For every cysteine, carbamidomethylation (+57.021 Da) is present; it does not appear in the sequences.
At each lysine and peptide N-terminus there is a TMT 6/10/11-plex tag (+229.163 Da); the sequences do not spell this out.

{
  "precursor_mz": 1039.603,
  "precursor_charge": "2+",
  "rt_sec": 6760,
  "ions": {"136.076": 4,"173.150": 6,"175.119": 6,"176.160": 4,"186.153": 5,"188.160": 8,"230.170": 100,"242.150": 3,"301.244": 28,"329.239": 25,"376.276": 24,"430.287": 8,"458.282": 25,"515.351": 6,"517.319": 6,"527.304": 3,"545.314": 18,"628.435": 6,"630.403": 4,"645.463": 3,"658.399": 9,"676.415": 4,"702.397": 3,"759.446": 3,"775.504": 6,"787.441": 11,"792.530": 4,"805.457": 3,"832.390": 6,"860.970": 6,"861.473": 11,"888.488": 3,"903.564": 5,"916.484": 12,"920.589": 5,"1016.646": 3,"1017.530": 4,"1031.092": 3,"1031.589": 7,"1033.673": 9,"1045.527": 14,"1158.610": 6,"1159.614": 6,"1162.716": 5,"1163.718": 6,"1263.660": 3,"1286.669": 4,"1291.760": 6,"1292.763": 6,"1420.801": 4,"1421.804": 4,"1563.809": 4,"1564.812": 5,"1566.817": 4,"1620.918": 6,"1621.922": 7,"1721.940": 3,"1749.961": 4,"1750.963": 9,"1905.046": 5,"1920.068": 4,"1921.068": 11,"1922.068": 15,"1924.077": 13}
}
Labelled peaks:
- 376.276: y1
- 645.463: y3
- 792.530: y4
- 920.589: y5
- 1033.673: y6
- 1162.716: y7
- 1291.760: y8
- 1420.801: y9
- 1620.918: y11
- 1749.961: y12
- 329.239: b1
- 458.282: b2
- 545.314: b3
- 658.399: b4
- 787.441: b5
- 916.484: b6
- 1045.527: b7
- 1158.610: b8
- 1286.669: b9
- 515.351: y2-NH3
- 628.435: y3-NH3
- 775.504: y4-NH3
- 903.564: y5-NH3
- 1016.646: y6-NH3
- 702.397: y9-NH3²⁺
- 527.304: b3-H2O
- 301.244: a1
- 430.287: a2
- 517.319: a3
- 630.403: a4
- 759.446: a5
- 888.488: a6
- 1017.530: a7
- 1031.092: parent-NH3²⁺
- 242.150: int(IQ)
- 230.170: intact tag
- 1031.589: parent-NH3²⁺+i
- 1159.614: b8+i
- 1163.718: y7+i
- 1292.763: y8+i
- 1421.804: y9+i
- 1621.922: y11+i
Putative peptide: VESLEEEIQFLRK
Conf.: 99%
Modified residues: only the fixed ones | Chemical formula: C88[13C]8H158N20[15N]2O28 | Calculated mass: 2077.1825 Da | Intensity explained: 76% | Protein match: Glial fibrillary acidic protein (Gfap, P03995) | Position in protein: 187-199 | Protein's organism: Mus musculus | Measured neutral mass: 2077.191 Da

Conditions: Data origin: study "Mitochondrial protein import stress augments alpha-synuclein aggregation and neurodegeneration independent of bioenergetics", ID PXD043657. Source organism: Mus musculus. Proteins were proteolysed with trypsin. Mass spectrometer: Orbitrap Fusion Lumos.